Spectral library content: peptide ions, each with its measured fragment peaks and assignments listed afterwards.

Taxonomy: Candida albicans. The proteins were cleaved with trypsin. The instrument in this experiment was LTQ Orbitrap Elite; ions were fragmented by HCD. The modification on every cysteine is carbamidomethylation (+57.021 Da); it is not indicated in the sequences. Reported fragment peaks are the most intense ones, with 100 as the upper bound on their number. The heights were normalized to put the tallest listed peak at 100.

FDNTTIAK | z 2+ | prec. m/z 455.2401
1) 101.072(1)
2) 102.056(3)
3) 103.055(5)
4) 104.054(1)
5) 110.072(5)
6) 120.082(100) (imm(F))
7) 129.103(14) (y1-18)
8) 130.087(8) (y1-17)
9) 136.077(3)
10) 147.114(12) (y1)
11) 156.078(1)
12) 167.083(6)
13) 173.130(5)
14) 175.088(1)
15) 175.121(2)
16) 185.093(2)
17) 191.119(3)
18) 199.181(2)
19) 200.141(2) (y2-18)
20) 201.125(1) (y2-17)
21) 215.141(1) (internal TI)
22) 216.099(3) (internal NT)
23) 217.100(8)
24) 218.151(9) (y2)
25) 230.078(2) (internal DN)
26) 235.108(9) (a2)
27) 248.162(2)
28) 258.146(2)
29) 259.094(1)
30) 263.104(5) (b2)
31) 276.156(1)
32) 281.125(1)
33) 298.178(1)
34) 299.138(4) (internal NTT-18)
35) 313.116(1)
36) 317.149(1) (internal NTT)
37) 331.236(4) (y3)
38) 396.153(4)
39) 397.145(1)
40) 412.221(2)
41) 414.164(6)
42) 415.161(1)
43) 432.174(2) (internal DNTT)
44) 432.285(3) (y4)
45) 510.226(1)
46) 527.250(2)
47) 533.333(3) (y5)
48) 630.353(2) (y6-17)
49) 647.381(7) (y6)
50) 712.318(1)
51) 727.367(1)
52) 745.378(3) (y7-17)
53) 762.404(11) (y7)
Match confidence: firm